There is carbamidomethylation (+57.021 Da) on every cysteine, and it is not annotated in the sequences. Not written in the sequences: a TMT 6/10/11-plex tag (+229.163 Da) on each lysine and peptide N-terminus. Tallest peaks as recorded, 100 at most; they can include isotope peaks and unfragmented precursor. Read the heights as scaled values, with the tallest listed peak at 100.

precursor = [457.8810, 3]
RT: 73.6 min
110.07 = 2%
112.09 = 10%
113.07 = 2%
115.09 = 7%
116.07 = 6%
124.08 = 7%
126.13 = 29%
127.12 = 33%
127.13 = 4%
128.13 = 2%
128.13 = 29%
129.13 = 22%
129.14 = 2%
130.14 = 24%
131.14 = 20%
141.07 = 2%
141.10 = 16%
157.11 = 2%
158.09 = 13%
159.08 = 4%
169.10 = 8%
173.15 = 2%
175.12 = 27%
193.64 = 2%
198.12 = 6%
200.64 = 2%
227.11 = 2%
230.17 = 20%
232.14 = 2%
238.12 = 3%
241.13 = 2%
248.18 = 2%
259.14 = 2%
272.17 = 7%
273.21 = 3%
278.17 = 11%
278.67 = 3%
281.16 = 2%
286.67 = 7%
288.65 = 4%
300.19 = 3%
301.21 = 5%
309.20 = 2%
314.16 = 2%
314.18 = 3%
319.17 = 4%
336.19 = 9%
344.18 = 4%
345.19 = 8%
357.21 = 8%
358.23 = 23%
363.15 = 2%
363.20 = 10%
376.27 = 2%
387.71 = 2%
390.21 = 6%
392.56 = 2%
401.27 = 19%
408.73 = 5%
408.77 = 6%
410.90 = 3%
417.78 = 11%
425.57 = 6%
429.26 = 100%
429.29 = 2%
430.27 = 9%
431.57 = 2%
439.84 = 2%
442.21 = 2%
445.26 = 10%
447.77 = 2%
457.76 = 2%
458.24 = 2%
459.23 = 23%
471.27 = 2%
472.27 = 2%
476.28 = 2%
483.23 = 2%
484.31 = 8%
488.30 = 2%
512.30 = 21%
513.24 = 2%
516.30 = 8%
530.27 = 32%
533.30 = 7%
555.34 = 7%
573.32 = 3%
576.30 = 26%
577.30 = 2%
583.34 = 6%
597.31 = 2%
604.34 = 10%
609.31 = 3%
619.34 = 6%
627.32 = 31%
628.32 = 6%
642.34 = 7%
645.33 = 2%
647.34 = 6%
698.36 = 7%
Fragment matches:
175.12: y1 +R
319.17: y3 +GS
390.21: y4 +A
363.15: y7^2 +PAS[Phospho]
301.21: b1 +A
358.23: b2 +G
429.26: b3 +A
576.30: b4 +M[Oxidation]
647.34: b5 +A
157.11: y1-H2O
158.09: y1-NH3
530.27: y6-H3PO4
627.32: y7-H3PO4
314.16: y7-H3PO4^2
698.36: y8-H3PO4
512.30: b4-CH4SO
583.34: b5-CH4SO
273.21: a1
401.27: a3
619.34: a5
141.10: internal-AP-CO
169.10: internal-AP
112.09: imm. R-NH3
230.17: whole tag
126.13: reporter ion
127.12: reporter ion
127.13: reporter ion
128.13: reporter ion
128.13: reporter ion
129.13: reporter ion
129.14: reporter ion
130.14: reporter ion
131.14: reporter ion
430.27: b3 isotope
577.30: b4 isotope
628.32: y7-H3PO4 isotope
Best match: AGAM[Oxidation]APAS[Phospho]AGSR
Confidence in the match: 99%
Elemental formula: C49[13C]4H92N16[15N]O21PS
Theoretical neutral mass: 1370.6217 Da
Error: -0.4 ppm
Explained intensity: 67%
Bonds covered: 8 of 11
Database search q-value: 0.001
Measured neutral mass: 1370.621 Da
Order not shown by the fragments: P6-S8, G10-S11

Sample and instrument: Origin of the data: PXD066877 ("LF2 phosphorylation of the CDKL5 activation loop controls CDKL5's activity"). The sample under study is from Chlamydomonas reinhardtii. Sample conditions: method: TMT 6-plex, Q Exactive Plus. The protease used was trypsin. Spectra were acquired by HCD fragmentation.